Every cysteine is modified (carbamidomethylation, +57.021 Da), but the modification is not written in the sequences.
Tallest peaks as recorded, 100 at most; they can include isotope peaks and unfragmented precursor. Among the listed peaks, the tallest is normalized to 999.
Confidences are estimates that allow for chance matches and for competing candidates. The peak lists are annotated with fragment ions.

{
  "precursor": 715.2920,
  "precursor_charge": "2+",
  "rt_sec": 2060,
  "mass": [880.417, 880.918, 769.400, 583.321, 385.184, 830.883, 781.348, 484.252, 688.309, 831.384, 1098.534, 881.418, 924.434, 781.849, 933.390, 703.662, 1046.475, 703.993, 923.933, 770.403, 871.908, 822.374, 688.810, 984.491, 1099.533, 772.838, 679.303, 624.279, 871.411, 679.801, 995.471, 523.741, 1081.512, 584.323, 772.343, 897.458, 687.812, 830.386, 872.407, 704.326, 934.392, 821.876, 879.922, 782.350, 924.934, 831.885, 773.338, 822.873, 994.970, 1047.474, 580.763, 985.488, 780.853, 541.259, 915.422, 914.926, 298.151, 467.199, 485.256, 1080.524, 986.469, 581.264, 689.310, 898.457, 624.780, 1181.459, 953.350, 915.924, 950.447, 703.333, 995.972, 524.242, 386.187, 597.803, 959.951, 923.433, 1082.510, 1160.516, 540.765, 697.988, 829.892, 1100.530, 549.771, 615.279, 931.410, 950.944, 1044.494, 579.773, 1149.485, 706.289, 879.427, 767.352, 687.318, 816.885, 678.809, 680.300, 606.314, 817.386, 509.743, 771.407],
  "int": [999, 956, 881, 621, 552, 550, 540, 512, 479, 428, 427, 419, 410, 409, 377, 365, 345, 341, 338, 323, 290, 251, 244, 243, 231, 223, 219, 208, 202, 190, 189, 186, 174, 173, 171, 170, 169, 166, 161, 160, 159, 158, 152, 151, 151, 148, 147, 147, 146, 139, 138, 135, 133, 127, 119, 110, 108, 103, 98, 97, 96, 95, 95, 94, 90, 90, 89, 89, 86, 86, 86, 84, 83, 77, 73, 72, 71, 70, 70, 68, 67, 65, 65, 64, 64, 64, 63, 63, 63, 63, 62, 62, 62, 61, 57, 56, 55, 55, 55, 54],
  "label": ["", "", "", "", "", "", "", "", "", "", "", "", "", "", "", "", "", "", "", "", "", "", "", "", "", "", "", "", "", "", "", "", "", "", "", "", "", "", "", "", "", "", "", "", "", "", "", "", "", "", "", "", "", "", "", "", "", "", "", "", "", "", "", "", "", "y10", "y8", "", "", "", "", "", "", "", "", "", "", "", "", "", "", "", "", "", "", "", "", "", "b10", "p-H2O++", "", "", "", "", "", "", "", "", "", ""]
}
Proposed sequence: FTDIDYAHADMM (90%)
Monoisotopic mass: 1428.5690 Da
Intensity explained: 2%
Cleavages seen: 3 of 11
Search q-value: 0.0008
Precursor neutral mass: 1428.569 Da

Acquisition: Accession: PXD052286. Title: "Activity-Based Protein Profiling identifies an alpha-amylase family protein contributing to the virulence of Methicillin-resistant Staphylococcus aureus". The sample under study is from Staphylococcus aureus. Experimental condition: strain: USA300 JE2; material: cells; medium: tryptic soy agar with 100 mM MgCl2; time: 24 h growth; extract: streptavidin enrichment of probe-labelled proteins. The sample was digested using trypsin. Instrument: LTQ Orbitrap; fragmentation: CID.